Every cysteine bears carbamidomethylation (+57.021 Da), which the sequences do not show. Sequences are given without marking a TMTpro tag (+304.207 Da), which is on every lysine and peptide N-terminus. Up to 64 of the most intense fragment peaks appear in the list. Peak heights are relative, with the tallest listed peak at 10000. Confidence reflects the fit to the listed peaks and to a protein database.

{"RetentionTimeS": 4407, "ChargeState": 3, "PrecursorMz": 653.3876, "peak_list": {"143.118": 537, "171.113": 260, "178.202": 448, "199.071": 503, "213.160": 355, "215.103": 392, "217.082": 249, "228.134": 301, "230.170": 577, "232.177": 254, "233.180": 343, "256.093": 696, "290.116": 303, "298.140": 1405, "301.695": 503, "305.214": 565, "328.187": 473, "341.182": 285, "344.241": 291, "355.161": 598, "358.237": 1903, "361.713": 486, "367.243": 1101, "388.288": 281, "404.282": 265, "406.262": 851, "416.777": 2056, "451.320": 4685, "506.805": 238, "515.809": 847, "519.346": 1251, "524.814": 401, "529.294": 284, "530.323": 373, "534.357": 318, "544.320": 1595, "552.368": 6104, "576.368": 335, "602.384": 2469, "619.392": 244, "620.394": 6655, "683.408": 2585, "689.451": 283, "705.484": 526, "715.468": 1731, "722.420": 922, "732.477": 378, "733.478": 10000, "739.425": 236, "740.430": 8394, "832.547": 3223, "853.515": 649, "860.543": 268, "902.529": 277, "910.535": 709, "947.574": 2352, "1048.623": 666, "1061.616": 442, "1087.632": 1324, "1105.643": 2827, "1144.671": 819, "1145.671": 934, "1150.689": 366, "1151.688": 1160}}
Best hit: TLTIVDTGIGMTK
Confidence: about even
Alternatives: TLTLVDTGIGMTK (about even)
Precursor neutral mass: 1957.141 Da
Annotation (top candidate): 733.478 b4, 740.430 y4, 620.394 b3, 552.368 y2, 451.320 y1, 832.547 b5, 1105.643 b8, 683.408 y3, 602.384 b3-H2O, 947.574 b6, 715.468 b4-H2O, 1087.632 b8-H2O, 519.346 b2, 722.420 y4-H2O, 406.262 b1, 910.535 y6, 1048.623 b7, 853.515 y5, 305.214 cleaved tag, 143.118 internal GI-CO, 705.484 a4, 199.071 internal DT-H2O, 361.713 y4-H2O++, 328.187 internal IVD, 215.103 internal VD, 213.160 internal IV, 534.357 y2-H2O, 290.116 internal GMT, 228.134 internal GIG, 171.113 internal GI, 217.082 internal DT

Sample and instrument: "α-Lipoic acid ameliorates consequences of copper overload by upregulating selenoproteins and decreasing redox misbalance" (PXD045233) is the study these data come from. Origin (species): Mus musculus. Proteins were subjected to digestion with trypsin. Fragmentation technique: HCD.